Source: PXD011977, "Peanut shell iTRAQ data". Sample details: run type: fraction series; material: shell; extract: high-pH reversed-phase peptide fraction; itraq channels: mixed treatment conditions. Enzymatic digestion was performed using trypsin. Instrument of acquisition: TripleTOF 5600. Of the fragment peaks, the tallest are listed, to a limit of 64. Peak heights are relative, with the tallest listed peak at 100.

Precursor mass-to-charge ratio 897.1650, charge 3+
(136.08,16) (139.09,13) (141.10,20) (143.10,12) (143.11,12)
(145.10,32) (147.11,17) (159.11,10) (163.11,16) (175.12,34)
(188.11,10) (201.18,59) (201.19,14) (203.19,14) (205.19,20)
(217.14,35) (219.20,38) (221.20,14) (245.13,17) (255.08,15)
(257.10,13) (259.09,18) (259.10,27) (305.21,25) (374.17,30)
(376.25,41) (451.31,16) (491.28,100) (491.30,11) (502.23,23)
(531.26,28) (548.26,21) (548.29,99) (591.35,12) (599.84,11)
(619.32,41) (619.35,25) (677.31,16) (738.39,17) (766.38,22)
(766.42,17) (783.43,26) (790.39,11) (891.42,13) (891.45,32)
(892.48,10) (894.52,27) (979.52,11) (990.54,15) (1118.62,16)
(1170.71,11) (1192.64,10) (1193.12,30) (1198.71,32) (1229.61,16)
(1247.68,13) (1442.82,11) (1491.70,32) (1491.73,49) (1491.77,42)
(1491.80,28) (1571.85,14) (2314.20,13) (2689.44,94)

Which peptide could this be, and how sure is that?
[iTRAQ8plex]-ADQFK[iTRAQ8plex]PFEQVTLEPFER
Match confidence: confident, 99%

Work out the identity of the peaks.
175.12 -> y(1), 548.29 -> y(4), 891.45 -> y(7), 990.54 -> y(8), 1491.77 -> y(12), 2314.20 -> y(16), 376.25 -> b(1), 491.28 -> b(2), 619.32 -> b(3), 1198.71 -> b(5), 1442.82 -> b(7), 1571.85 -> b(8), 531.26 -> y(4)-NH3, 1229.61 -> y(10)-H2O, 591.35 -> a(3), 1170.71 -> a(5), 2689.44 -> precursor, 502.23 -> int PFEQ, 305.21 -> whole tag

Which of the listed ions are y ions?
y1, y4, y7, y8, y12 and y16.

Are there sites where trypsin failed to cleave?
No site was missed.